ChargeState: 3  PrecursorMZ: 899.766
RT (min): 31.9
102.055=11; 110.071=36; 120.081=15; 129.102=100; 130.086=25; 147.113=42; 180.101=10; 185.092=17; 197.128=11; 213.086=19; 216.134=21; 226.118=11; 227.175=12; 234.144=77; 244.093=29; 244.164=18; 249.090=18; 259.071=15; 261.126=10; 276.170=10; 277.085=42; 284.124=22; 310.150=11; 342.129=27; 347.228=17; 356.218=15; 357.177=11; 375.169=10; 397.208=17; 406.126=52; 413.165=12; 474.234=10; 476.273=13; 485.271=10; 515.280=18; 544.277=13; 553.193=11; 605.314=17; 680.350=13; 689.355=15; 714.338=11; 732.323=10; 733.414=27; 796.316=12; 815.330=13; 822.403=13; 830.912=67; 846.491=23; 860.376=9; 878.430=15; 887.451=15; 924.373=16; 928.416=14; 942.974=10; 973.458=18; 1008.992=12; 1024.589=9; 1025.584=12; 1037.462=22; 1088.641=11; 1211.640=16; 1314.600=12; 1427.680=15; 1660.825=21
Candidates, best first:
* M[+15.9949]EEFKDQLPADEC[+57.0215]NKLKEEISK | 0.99
Modifications: oxidation on M1 and carbamidomethylation on C13
Elemental formula: C114H185N29O42S2
Matched intensity: 76%
Protein: Stress-70 protein, mitochondrial (HSPA9, P38646)
Organism: Homo sapiens
Neutral mass: 2696.276 Da
Fragment matches:
Imm-E 102.055
Imm-F 120.081
y1-18 129.102
y1-17 130.086
y1 147.113
b2-64 213.086
y2-18 216.134
y2 234.144
DQ internal 244.093
a2 249.090
b2-18 259.071
FK internal 276.170
b2 277.085
PAD internal 284.124
b3-64 342.129
y3 347.228
DQL internal 357.177
LPAD internal 397.208
b3 406.126
PADE internal 413.165
y4 476.273
KDQL internal 485.271
b4 553.193
y5 605.314
y11-18^2+ 680.350
y11^2+ 689.355
b6-64 732.323
y6 733.414
b6 796.316
y14-17^2+ 822.403
y14^2+ 830.912
y7 846.491
b7-64 860.376
precursor-64^3+ 878.430
y15^2+ 887.451
b7 924.373
y16-17^2+ 942.974
b8-64 973.458
y17^2+ 1008.992
b8 1037.462
y9 1088.641
y14 1660.825

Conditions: Material from Homo sapiens was analysed. Recorded for this sample: strain: SW480; material: cells; extract: cytoplasmic fraction; treatment: KP772; method: shotgun LC-MS/MS, Q Exactive. The proteins had been digested by trypsin. The peptide ions were fragmented by HCD.